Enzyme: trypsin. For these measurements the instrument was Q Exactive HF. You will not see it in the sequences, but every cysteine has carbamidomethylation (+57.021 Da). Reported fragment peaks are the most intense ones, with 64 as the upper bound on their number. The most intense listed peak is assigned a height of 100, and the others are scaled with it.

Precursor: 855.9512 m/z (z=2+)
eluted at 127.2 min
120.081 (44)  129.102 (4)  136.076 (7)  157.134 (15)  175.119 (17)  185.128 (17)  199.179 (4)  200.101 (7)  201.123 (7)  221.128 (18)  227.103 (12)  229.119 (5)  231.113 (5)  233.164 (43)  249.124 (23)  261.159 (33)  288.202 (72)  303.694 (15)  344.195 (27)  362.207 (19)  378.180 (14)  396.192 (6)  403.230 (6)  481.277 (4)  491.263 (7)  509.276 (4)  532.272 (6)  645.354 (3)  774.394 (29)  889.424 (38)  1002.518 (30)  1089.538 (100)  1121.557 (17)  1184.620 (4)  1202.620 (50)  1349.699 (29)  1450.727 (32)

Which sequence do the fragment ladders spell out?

Taking the precursor at m/z 855.9512 with its charge of 2+, we get a neutral mass of 1709.888 Da.

y ladder (C-terminus first), start = water + proton (19.018):
y1 175.119: +156.101 = R
y2 288.202: +113.083 = L/I
y3 403.230: +115.028 = D
y4 532.272: +129.042 = E
y5 645.354: +113.082 = L/I
y6 774.394: +129.040 = E
y7 889.424: +115.030 = D
y8 1002.518: +113.094 = L/I
y9 1089.538: +87.020 = S
y10 1202.620: +113.082 = L/I
y11 1349.699: +147.079 = F
y12 1450.727: +101.028 = T
Delta mass, final y ion to intact peptide (MH+): 260.17 = a gap that could be F + L/I

b ions in order from the N-terminus, measured from a proton (1.007):
b2 261.159: +260.152 = a gap that could be F + L/I
b3 362.207: +101.048 = T
b4 509.276: +147.069 = F

These singly charged ions give only part of the sequence: (260.152 Da)TFLSLDELEDLR. Mass does not tell L from I, so L stands for either.

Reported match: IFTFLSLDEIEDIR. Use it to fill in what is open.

IF accounts for the 260.152 gap (calc. 260.152).
Calculated mass 1709.888 Da; observed 1709.888 Da.

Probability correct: 99%
Peak identities:
immonium F: 120.081
y1: 175.119
internal LS: 201.123
internal FT-CO: 221.128
internal LD: 229.119
internal FT-H2O: 231.113
a2: 233.164
internal FT: 249.124
b2: 261.159
y2: 288.202
b3-H2O: 344.195
b3: 362.207
internal FTF-H2O: 378.180
internal FTF: 396.192
y3: 403.230
a4: 481.277
b4-H2O: 491.263
b4: 509.276
y4: 532.272
y5: 645.354
y6: 774.394
y7: 889.424
y8: 1002.518
y9: 1089.538
y10-H2O: 1184.620
y10: 1202.620
y11: 1349.699
y12: 1450.727